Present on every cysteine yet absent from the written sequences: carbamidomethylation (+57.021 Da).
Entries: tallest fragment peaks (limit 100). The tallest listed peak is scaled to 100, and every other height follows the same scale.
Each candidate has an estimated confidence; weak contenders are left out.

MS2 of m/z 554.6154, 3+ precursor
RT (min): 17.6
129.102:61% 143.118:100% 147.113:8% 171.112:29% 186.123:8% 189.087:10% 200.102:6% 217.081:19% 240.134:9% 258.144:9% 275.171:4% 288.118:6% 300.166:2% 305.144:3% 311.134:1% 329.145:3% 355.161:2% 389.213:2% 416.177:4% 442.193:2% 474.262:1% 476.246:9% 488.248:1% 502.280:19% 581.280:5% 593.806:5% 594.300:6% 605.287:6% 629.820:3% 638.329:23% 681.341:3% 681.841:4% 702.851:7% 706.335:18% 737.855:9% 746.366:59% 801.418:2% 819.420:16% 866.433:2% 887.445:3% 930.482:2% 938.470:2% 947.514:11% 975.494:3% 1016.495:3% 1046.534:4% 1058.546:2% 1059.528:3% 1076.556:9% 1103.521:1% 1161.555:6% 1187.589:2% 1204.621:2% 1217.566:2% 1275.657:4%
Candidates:
1) AVSEAQEKLTESNQK, near certain
Modified residues: none
Elemental formula: C68H116N20O28
Monoisotopic mass: 1660.8268 Da
Precursor error: -1.5 ppm
Explained intensity: 86%
Backbone bonds with an ion: 13 of 14
From protein: Serine/threonine-protein kinase N1 (PKN1, Q16512)
Location: 249-263
Organism: Homo sapiens
Precursor neutral mass: 1660.824 Da
Stretches of unproven order: A1-V2
Assigned peaks:
y1-H2O: 129.102
a2: 143.118
y1: 147.113
b2: 171.112
internal SE-CO: 189.087
internal AQ: 200.102
internal SE: 217.081
b3-H2O: 240.134
b3: 258.144
y2: 275.171
internal SEA: 288.118
internal EAQ-H2O: 311.134
internal EAQ: 329.145
y3: 389.213
internal SEAQ: 416.177
y8 2+: 474.262
y4: 476.246
b11 2+: 593.806
y10-NH3 2+: 594.300
y5: 605.287
y11-NH3 2+: 629.820
y11 2+: 638.329
y12 2+: 702.851
y6: 706.335
y13-NH3 2+: 737.855
y13 2+: 746.366
y7: 819.420
y8-NH3: 930.482
y8: 947.514
y9-H2O: 1058.546
y9-NH3: 1059.528
y9: 1076.556
y10-NH3: 1187.589
y10: 1204.621
y11: 1275.657

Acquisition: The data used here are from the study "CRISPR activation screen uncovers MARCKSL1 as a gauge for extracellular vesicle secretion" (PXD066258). Taxonomy: Homo sapiens. Protein cleavage by trypsin. Frag. method: HCD.